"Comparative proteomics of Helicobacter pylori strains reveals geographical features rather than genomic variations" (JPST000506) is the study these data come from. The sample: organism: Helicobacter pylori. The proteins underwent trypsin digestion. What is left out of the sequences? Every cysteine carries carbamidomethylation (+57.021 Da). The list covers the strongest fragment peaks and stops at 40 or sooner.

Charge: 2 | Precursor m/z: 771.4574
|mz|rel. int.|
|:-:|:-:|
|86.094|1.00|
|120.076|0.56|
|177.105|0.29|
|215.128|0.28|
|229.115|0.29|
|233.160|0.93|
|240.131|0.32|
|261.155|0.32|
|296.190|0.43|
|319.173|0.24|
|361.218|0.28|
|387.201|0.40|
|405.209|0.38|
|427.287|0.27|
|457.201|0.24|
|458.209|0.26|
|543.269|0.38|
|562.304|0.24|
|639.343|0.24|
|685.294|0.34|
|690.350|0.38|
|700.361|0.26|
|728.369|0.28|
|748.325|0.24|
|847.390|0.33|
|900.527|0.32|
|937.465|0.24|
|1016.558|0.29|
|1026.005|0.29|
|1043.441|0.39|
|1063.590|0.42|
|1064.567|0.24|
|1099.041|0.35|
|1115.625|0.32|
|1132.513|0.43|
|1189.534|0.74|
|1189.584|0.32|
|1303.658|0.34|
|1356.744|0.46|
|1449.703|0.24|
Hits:
1. LSLIVVFHEIMLK - uncertain
Observed mass: 1540.900 Da
Annotation:
1016.558: y8
1115.625: y9
427.287: b4
86.094: imm L/I